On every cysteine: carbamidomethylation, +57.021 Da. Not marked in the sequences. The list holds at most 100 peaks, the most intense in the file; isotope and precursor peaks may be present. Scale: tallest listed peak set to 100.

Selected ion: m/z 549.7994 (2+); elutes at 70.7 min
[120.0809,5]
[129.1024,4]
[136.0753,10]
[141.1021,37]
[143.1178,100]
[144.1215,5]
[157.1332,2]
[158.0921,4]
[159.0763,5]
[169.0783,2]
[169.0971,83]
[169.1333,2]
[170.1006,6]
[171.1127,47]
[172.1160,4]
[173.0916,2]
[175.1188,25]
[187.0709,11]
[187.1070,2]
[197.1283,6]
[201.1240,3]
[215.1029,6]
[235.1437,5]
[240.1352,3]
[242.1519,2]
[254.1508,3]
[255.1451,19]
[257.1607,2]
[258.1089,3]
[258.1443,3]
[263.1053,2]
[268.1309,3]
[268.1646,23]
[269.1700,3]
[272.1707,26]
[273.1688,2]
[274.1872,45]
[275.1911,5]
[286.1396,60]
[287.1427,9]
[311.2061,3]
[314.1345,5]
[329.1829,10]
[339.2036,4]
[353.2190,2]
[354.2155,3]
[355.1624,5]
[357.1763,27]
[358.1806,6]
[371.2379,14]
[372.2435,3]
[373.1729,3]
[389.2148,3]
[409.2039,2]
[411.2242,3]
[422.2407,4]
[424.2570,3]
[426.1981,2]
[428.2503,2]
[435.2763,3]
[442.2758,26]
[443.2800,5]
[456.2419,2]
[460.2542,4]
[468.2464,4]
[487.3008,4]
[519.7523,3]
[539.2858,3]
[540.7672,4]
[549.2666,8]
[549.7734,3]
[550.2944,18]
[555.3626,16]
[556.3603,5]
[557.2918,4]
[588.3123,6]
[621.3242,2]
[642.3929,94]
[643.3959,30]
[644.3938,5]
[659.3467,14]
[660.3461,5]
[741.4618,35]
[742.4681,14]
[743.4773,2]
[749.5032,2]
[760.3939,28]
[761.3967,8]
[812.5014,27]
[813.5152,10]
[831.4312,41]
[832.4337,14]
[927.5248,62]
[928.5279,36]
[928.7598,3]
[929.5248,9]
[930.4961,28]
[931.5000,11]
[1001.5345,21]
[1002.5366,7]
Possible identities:
1. PAVATAQADVR, probability 0.99
Modified residues: none; Elemental formula: C46H79N15O16; Theoretical neutral mass: 1097.5829 Da; Matched intensity: 38%; Taxon: Cupriavidus metallidurans; Measured neutral mass: 1097.584 Da
Peak annotations: 175.1188 y1+ +R, 274.1872 y2+ +V, 389.2148 y3+ +D, 460.2542 y4+ +A, 588.3123 y5+ +Q, 659.3467 y6+ +A, 760.3939 y7+ +T, 831.4312 y8+ +A, 930.4961 y9+ +V, 1001.5345 y10+ +A, 169.0971 b2+ +PA, 268.1646 b3+ +V, 339.2036 b4+ +A, 158.0921 y1-NH3+, 257.1607 y2-NH3+, 422.2407 b5-H2O+, 141.1021 a2+, 311.2061 a4+, 242.1519 int AVA, 286.1396 int ADV, 170.1006 b2+ M+1, 269.1700 b3+ M+1, 275.1911 y2+ M+1, 287.1427 int ADV M+1, 660.3461 y6+ M+1, 761.3967 y7+ M+1, 832.4337 y8+ M+1, 931.5000 y9+ M+1, 1002.5366 y10+ M+1

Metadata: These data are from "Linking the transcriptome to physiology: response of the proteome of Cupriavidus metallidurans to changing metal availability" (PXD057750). The sample material stems from Cupriavidus metallidurans CH34. Sample conditions: medium: Tris-buffered mineral salt medium with sodium gluconate. Cleavage enzyme: trypsin. For these measurements the instrument was Orbitrap Exploris 480 and fragmentation was done by HCD.